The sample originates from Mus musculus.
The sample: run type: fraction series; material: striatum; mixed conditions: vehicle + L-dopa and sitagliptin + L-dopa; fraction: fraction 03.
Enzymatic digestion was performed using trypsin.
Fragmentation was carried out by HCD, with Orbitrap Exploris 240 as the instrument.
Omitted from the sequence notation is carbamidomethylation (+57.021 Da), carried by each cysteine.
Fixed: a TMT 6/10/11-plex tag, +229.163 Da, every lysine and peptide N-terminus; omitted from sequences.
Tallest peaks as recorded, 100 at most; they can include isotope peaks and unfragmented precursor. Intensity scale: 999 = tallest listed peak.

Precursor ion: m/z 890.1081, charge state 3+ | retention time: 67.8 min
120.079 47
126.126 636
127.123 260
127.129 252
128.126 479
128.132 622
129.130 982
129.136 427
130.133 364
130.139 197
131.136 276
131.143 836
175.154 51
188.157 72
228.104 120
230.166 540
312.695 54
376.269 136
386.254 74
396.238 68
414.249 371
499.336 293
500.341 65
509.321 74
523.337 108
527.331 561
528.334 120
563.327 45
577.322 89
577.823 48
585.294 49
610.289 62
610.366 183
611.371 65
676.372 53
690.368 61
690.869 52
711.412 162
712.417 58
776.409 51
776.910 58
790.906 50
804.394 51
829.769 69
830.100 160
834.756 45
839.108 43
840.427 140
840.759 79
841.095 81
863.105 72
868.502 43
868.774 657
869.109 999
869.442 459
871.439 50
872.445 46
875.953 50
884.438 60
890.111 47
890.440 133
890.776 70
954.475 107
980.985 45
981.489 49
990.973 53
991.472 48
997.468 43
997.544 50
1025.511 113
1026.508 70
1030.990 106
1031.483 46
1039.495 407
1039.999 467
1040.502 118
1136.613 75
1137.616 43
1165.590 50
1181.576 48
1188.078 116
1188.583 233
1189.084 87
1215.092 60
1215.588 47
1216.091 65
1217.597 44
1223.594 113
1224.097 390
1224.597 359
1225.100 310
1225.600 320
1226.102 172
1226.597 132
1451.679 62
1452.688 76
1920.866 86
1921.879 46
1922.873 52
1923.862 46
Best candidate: PSLPPFERPEAEAM[+15.9949]CTSFK
Certainty: 0.99
Close rivals: n/a
Modifications: oxidation on M14
Formula: C113[13C]8H188N26[15N]2O35S2
Precursor error: -15.6 ppm
Share of listed intensity explained: 67%
Species: Mus musculus
Termini: one end was not made by the enzyme
Ion assignments: 120.079 (F immonium) | 126.126 (reporter ion) | 127.123 (reporter ion) | 127.129 (reporter ion) | 128.126 (reporter ion) | 128.132 (reporter ion) | 129.130 (reporter ion) | 129.136 (reporter ion) | 130.133 (reporter ion) | 130.139 (reporter ion) | 131.136 (reporter ion) | 131.143 (reporter ion) | 230.166 (tag ion) | 376.269 (y1) | 386.254 (a2) | 396.238 (b2-H2O) | 414.249 (b2) | 499.336 (a3) | 500.341 (a3 M+1) | 509.321 (b3-H2O) | 523.337 (y2) | 527.331 (b3) | 528.334 (b3 M+1) | 577.322 (b8^2) | 577.823 (b8^2 M+1) | 610.366 (y3) | 611.371 (y3 M+1) | 690.368 (b10^2) | 690.869 (b10^2 M+1) | 711.412 (y4) | 712.417 (y4 M+1) | 868.502 (b6) | 868.774 (prec-CH4SO^3) | 869.109 (prec-CH4SO^3 M+1) | 869.442 (prec-CH4SO^3 M+2) | 871.439 (y5) | 872.445 (y5 M+1) | 890.111 (prec^3) | 890.440 (prec^3 M+1) | 890.776 (prec^3 M+2) | 954.475 (y6-CH4SO) | 997.544 (b7) | 1025.511 (y7-CH4SO) | 1026.508 (y7-CH4SO M+1) | 1136.613 (b8-NH3) | 1137.616 (b8-NH3 M+1) | 1451.679 (y11-CH4SO) | 1452.688 (y11-CH4SO M+1)